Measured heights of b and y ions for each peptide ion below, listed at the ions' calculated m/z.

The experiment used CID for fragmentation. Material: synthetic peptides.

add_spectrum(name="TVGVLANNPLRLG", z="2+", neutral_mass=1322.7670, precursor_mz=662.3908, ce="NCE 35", m_z=np.array([201.123, 258.145, 345.224, 357.213, 470.297, 541.334, 555.361, 562.333, 568.333, 624.875, 669.404, 769.420, 783.447, 854.484, 967.568, 979.557, 1123.658, 1135.658]), i=np.array([1, 2, 8, 4, 4, 2, 15, 7, 100, 25, 4, 4, 9, 14, 17, 6, 7, 7]), assignment=["b2", "b3", "y3", "b4", "b5", "b6", "y5", "y11 2+", "b11 2+", "b12 2+", "y6", "b8", "y7", "y8", "y9", "b10", "y11", "b11"])

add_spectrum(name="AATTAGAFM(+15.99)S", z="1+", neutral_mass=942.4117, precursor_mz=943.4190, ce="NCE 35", m_z=np.array([400.154, 416.214, 471.191, 473.235, 528.212, 544.273, 599.249, 691.341, 700.297, 801.345, 838.376, 872.382]), i=np.array([14, 2, 8, 4, 35, 20, 36, 48, 38, 39, 100, 4]), assignment=["y3", "b5", "y4", "b6", "y5", "b7", "y6", "b8", "y7", "y8", "b9", "y9"])

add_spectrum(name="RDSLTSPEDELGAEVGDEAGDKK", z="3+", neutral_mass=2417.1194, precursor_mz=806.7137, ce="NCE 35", m_z=np.array([272.135, 275.208, 287.153, 324.172, 359.167, 379.196, 381.685, 390.235, 410.196, 443.717, 447.256, 459.730, 472.251, 501.230, 518.293, 524.251, 559.770, 565.752, 573.299, 588.281, 622.294, 644.823, 647.336, 650.804, 660.331, 686.323, 709.344, 750.844, 757.384, 762.363, 766.857, 800.378, 819.384, 828.889, 831.379, 879.905, 886.427, 918.453, 923.421, 950.924, 986.443, 1001.453, 1030.487, 1047.495, 1072.467, 1074.003, 1118.532, 1130.496, 1131.516, 1136.514, 1175.554, 1243.580, 1288.638, 1300.602, 1371.639, 1417.681, 1500.681, 1532.708, 1599.750]), i=np.array([4, 24, 1, 1, 6, 3, 4, 3, 3, 7, 7, 13, 21, 12, 22, 9, 13, 25, 36, 51, 30, 24, 45, 25, 76, 36, 27, 33, 16, 46, 13, 3, 100, 7, 6, 13, 52, 84, 12, 10, 7, 45, 21, 43, 25, 9, 21, 69, 48, 13, 81, 48, 22, 19, 15, 1, 15, 1, 9]), assignment=["b2", "y2", "b5 2+", "y6 2+", "b3", "b7 2+", "y7 2+", "y3", "y8 2+", "b8 2+", "y4", "y9 2+", "b4", "b9 2+", "y5", "y10 2+", "y11 2+", "b10 2+", "b5", "y12 2+", "b11 2+", "y13 2+", "y6", "b12 2+", "b6", "b13 2+", "y14 2+", "b14 2+", "b7", "y7", "y15 2+", "b15 2+", "y8", "b16 2+", "y16 2+", "y17 2+", "b8", "y9", "y18 2+", "b18 2+", "b19 2+", "b9", "y20 2+", "y10", "b21 2+", "y21 2+", "y11", "b10", "y22 2+", "b22 2+", "y12", "b11", "y13", "b12", "b13", "y14", "b14", "y15", "b15"])

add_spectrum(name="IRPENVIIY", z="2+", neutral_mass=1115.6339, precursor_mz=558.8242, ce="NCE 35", m_z=np.array([182.081, 270.192, 295.165, 355.203, 408.249, 411.745, 468.287, 709.399, 822.483, 847.456, 935.567]), i=np.array([5, 2, 19, 2, 2, 25, 100, 9, 48, 4, 17]), assignment=["y1", "b2", "y2", "b6 2+", "y3", "b7 2+", "b8 2+", "b6", "b7", "y7", "b8"])

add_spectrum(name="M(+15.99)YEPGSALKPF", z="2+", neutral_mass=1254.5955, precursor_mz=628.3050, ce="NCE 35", m_z=np.array([263.139, 311.106, 391.234, 408.734, 440.149, 473.256, 504.318, 537.201, 545.766, 554.787, 575.355, 594.223, 662.387, 681.255, 719.409, 752.292, 816.461, 865.376, 945.504, 993.471]), i=np.array([50, 29, 18, 4, 65, 1, 5, 3, 6, 15, 6, 2, 3, 4, 2, 7, 100, 26, 11, 50]), assignment=["y2", "b2", "y3", "y8 2+", "b3", "y9 2+", "y4", "b4", "b10 2+", "y10 2+", "y5", "b5", "y6", "b6", "y7", "b7", "y8", "b8", "y9", "b9"])